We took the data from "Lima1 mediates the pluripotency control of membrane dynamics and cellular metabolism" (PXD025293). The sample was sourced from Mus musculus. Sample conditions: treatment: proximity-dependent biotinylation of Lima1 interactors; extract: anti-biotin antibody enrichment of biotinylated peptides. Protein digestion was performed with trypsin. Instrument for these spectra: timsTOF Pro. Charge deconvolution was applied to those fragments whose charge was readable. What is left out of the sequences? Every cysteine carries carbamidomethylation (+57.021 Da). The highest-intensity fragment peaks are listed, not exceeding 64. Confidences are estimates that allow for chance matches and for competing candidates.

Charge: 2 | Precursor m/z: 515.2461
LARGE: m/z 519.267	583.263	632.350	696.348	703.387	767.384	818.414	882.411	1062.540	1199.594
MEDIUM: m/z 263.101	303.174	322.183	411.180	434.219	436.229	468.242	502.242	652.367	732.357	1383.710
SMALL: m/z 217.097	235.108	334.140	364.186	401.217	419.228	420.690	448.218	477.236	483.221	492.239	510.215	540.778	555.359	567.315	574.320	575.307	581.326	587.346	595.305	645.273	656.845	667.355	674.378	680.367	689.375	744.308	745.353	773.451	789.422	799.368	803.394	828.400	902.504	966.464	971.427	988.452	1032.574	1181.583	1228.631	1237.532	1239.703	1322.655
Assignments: 767.384 -> y6+ | 583.263 -> y4+ | 703.387 -> y6-CH4SO+ | 818.414 -> y7-CH4SO+ | 882.411 -> y7+ | 519.267 -> y4-CH4SO+ | 632.350 -> y5-CH4SO+ | 696.348 -> y5+ | 436.229 -> y3+ | 263.101 -> b2+ | 322.183 -> y2+ | 334.140 -> b3+ | 235.108 -> a2+
Best match: FDAIM[+15.9949]NFR (prob. 99%)
Cleavages seen: 6 of 7; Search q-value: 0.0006; From protein: Elongation factor 2 (Eef2, P58252); Taxon: Mus musculus; Termini: one end was not made by the enzyme; Order taken from the database: F7-R8